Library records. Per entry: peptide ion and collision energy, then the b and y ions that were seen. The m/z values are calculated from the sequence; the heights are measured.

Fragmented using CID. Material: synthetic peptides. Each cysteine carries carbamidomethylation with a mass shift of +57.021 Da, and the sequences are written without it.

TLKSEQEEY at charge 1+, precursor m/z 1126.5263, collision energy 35
- 343.234 | 20 b3
- 430.266 | 60 b4
- 559.309 | 170 b5
- 568.225 | 50 y4
- 687.367 | 250 b6
- 697.268 | 20 y5
- 784.300 | 60 y6
- 816.410 | 490 b7
- 912.395 | 719 y7
- 945.452 | 999 b8
- 1025.479 | 40 y8

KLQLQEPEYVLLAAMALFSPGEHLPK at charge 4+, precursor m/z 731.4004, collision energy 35
- 227.462 | 50 y6+++
- 242.186 | 30 b2
- 244.166 | 40 y2
- 312.179 | 10 y5++
- 337.847 | 20 y9+++
- 340.690 | 10 y6++
- 357.250 | 30 y3
- 370.245 | 50 b3
- 375.541 | 20 y10+++
- 389.216 | 70 y7++
- 399.221 | 10 y11+++
- 419.245 | 10 b7++
- 432.732 | 50 y8++
- 442.901 | 20 y12+++
- 466.580 | 20 y13+++
- 483.329 | 120 b4
- 490.259 | 30 y14+++
- 494.309 | 30 y4
- 506.267 | 120 y9++
- 527.953 | 40 y15+++
- 562.809 | 90 y10++
- 565.298 | 250 b9++
- 598.327 | 140 y11++
- 598.671 | 220 y17+++
- 611.388 | 130 b5
- 614.832 | 300 b10++
- 623.351 | 40 y5
- 653.025 | 120 y18+++
- 663.847 | 420 y12++
- 671.374 | 500 b11++
- 680.373 | 30 y6
- 696.040 | 100 y19+++
- 699.366 | 779 y13++
- 734.884 | 50 y14++
- 740.430 | 190 b6
- 763.435 | 270 b13++
- 771.405 | 70 y21+++
- 777.425 | 110 y7
- 791.427 | 999 y15++
- 798.953 | 240 b14++
- 814.091 | 40 y22+++
- 837.483 | 40 b7
- 847.969 | 999 y16++
- 851.786 | 60 y23+++
- 856.117 | 30 b23+++
- 864.457 | 250 y8
- 893.812 | 30 b24+++
- 894.472 | 60 y24+++
- 897.503 | 300 y17++
- 899.992 | 120 b16++
- 926.163 | 40 b25+++
- 932.166 | 30 y25+++
- 956.534 | 70 b17++
- 966.525 | 180 b8
- 979.034 | 320 y18++
- 1011.526 | 150 y9
- 1030.068 | 40 b18++
- 1043.556 | 60 y19++
- 1073.584 | 50 b19++
- 1092.082 | 100 y20++
- 1122.111 | 20 b20++
- 1124.610 | 20 y10
- 1129.589 | 80 b9
- 1156.603 | 30 y21++
- 1195.647 | 20 y11
- 1215.143 | 40 b22++
- 1228.657 | 60 b10
- 1326.688 | 20 y12
- 1341.741 | 10 b11
- 1397.725 | 10 y13

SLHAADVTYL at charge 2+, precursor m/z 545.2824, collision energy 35
- 295.165 | 326 y2
- 396.213 | 112 y3
- 398.203 | 10 b8++
- 480.257 | 999 b5
- 495.281 | 20 y4
- 595.283 | 31 b6
- 610.308 | 10 y5
- 694.352 | 194 b7
- 795.400 | 489 b8
- 958.463 | 235 b9

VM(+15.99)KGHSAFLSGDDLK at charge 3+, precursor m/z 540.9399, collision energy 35
- 247.111 | 50 b2
- 260.197 | 300 y2
- 285.147 | 20 b5++
- 317.656 | 10 y6++
- 328.663 | 20 b6++
- 364.181 | 170 b7++
- 374.198 | 20 y7++
- 375.206 | 60 b3
- 437.716 | 230 b8++
- 447.732 | 40 y8++
- 483.251 | 20 y9++
- 490.251 | 20 y4
- 494.258 | 290 b9++
- 526.767 | 30 y10++
- 547.272 | 80 y5
- 566.284 | 20 b11++
- 569.286 | 60 b5
- 623.807 | 110 y12++
- 634.304 | 549 y6
- 656.318 | 20 b6
- 681.311 | 999 b13++
- 687.854 | 240 y13++
- 727.356 | 50 b7
- 737.853 | 70 b14++
- 747.388 | 230 y7
- 761.372 | 60 y14++
- 874.424 | 30 b8
- 894.457 | 210 y8
- 965.494 | 20 y9
- 987.508 | 30 b9

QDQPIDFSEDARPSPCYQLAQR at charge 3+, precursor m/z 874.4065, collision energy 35
- 372.151 | 50 b3
- 487.299 | 10 y4
- 518.256 | 20 y8++
- 582.288 | 20 b5
- 610.298 | 50 y10++
- 615.357 | 10 y5
- 688.349 | 50 y11++
- 697.315 | 20 b6
- 701.815 | 10 b12++
- 723.867 | 350 y12++
- 781.381 | 90 y13++
- 793.858 | 60 b14++
- 842.384 | 30 b15++
- 844.384 | 20 b7
- 845.902 | 50 y14++
- 889.418 | 270 y15++
- 962.952 | 559 y16++
- 1020.466 | 440 y17++
- 1035.504 | 20 y8
- 1060.458 | 10 b9
- 1077.008 | 70 y18++
- 1124.502 | 20 b19++
- 1125.534 | 999 y19++
- 1175.485 | 20 b10
- 1189.563 | 130 y20++
- 1219.589 | 70 y10
- 1246.522 | 10 b11